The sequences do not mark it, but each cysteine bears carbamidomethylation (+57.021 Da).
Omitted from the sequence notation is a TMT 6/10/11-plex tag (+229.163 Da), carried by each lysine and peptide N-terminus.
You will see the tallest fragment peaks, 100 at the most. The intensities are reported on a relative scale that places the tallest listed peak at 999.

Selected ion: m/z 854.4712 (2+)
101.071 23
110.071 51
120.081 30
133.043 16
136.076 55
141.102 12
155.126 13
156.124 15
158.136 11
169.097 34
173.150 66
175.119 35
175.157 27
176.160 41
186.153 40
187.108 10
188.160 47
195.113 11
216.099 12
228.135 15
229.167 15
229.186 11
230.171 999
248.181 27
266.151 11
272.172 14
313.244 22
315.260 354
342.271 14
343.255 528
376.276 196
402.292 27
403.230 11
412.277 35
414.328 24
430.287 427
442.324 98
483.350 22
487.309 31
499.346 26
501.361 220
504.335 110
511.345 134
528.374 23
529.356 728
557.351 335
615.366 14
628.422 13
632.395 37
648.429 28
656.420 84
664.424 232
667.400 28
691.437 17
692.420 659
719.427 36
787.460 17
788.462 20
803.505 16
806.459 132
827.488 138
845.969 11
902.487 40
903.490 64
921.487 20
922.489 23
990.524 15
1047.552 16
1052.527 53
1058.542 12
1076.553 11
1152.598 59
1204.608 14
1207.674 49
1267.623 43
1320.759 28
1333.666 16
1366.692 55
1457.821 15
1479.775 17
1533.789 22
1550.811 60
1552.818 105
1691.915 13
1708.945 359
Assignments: 376.28 is y(1)+ +K | 504.34 is y(2)+ +Q | 632.40 is y(3)+ +Q | 719.43 is y(4)+ +S | 806.46 is y(5)+ +S | 921.49 is y(6)+ +D | 1052.53 is y(7)+ +M | 343.26 is b(1)+ +I | 442.32 is b(2)+ +V | 557.35 is b(3)+ +D | 656.42 is b(4)+ +V | 787.46 is b(5)+ +M | 902.49 is b(6)+ +D | 1076.55 is b(8)+ +SS | 1204.61 is b(9)+ +Q | 487.31 is y(2)-NH3+ | 615.37 is y(3)-NH3+ | 1058.54 is b(8)-H2O+ | 315.26 is a(1)+ | 414.33 is a(2)+ | 529.36 is a(3)+ | 628.42 is a(4)+ | 101.07 is immonium Q | 230.17 is whole tag | 922.49 is y(6)+ iso1
Possible peptides:
1. IVDVMDSSQQK | 99%
Mods: only the fixed ones
Calculated mass: 1706.9279 Da
Mass error: -0.0 ppm
Intensity explained: 52%
Backbone bonds with an ion: 10 of 10
Protein match: WD repeat and HMG-box DNA-binding protein 1 (WDHD1, O75717)
Location: 120-130
Species: Homo sapiens
Observed mass: 1706.928 Da

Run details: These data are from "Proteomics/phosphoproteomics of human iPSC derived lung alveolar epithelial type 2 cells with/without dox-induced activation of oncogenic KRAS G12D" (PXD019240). The specimen is from Homo sapiens. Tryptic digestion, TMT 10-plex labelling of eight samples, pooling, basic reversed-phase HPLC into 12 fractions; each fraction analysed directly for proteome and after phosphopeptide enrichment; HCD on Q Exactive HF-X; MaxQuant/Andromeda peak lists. Sample details: strain: iPSC line with NKX2-1 GFP and SFTPC tdTomato reporters; material: iPSC-derived alveolar epithelial type 2 cells; genotype: doxycycline-inducible KRAS G12D in AAVS1; extract: whole proteome; tmt mix: doxycycline vs vehicle. Proteins were cut into peptides with trypsin. Spectra were acquired on Q Exactive HF-X. Charge deconvolution was applied to those fragments whose charge was readable.